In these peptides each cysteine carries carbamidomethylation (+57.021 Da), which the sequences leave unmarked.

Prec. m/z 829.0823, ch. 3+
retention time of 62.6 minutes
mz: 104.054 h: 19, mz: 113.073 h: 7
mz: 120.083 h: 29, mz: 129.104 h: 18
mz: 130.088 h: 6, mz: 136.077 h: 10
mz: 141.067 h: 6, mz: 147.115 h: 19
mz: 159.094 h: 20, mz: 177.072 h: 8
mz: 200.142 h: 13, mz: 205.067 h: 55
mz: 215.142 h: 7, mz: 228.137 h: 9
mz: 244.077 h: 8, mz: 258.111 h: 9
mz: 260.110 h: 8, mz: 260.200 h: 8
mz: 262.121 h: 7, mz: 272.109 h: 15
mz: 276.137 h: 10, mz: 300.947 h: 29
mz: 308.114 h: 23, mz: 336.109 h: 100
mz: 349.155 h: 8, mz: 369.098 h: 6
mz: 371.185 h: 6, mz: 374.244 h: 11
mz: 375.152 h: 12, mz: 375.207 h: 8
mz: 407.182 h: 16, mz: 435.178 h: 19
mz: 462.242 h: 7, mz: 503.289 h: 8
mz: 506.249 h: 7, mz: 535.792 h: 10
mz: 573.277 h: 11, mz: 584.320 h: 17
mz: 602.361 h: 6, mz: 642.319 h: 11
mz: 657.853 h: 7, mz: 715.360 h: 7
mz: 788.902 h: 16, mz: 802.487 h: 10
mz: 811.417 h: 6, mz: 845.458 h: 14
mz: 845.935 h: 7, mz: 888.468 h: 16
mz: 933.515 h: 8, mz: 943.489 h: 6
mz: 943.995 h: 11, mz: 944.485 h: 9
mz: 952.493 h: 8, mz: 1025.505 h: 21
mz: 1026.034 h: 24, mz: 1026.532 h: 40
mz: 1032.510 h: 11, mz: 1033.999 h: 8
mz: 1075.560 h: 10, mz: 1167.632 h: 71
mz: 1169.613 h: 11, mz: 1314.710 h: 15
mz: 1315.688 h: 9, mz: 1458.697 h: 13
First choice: M(+15.99)GMVFQSFNLFPHMTVVENLK
Confidence in the match: probable
Not ruled out: MGM(+15.99)VFQSFNLFPHMTVVENLK, outside chance
Same sequence; the site is what is uncertain.
Monoisotopic mass: 2484.2004 Da | Precursor mass error: +9.9 ppm | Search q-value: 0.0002 | From protein: Amino acid ABC transporter ATP-binding protein (RAK27_05965, A0AAW9K379) | Measured neutral mass: 2484.225 Da | Order not fixed by the main ion series: S7-L10, T15-V16
Peaks accounted for (best match):
* 104.054 = immonium M
* 120.083 = immonium F
* 129.104 = y_1-H2O
* 130.088 = y_1-NH3
* 141.067 = b_2-CH4SO
* 147.115 = y_1
* 177.072 = a_2
* 200.142 = int. NL-CO
* 205.067 = b_2
* 228.137 = int. NL
* 260.200 = y_2
* 262.121 = int. FN
* 272.109 = b_3-CH4SO
* 276.137 = int. FQ
* 308.114 = a_3
* 336.109 = b_3
* 349.155 = int. SFN
* 374.244 = y_3
* 375.207 = int. VFQ
* 407.182 = a_4
* 435.178 = b_4
* 462.242 = int. VFQS
* 503.289 = y_4
* 506.249 = int. MVFQ
* 535.792 = y_9++
* 584.320 = y_10++
* 602.361 = y_5
* 657.853 = y_11++
* 802.487 = y_7
* 888.468 = y_15++
* 933.515 = y_8
* 943.489 = y_16-H2O++
* 943.995 = y_16-NH3++
* 952.493 = y_16++
* 1026.034 = y_17++
* 1026.532 = y_17++ 13C
* 1075.560 = y_18++
* 1167.632 = y_10
* 1169.613 = y_20++
* 1314.710 = y_11

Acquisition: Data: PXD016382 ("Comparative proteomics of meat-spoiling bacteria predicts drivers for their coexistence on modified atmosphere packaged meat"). Experimental condition: material: bacterial cells; medium: meat simulation medium; time: exponential growth phase. Digestion protease: trypsin. Instrument: Q Exactive HF-X, HCD.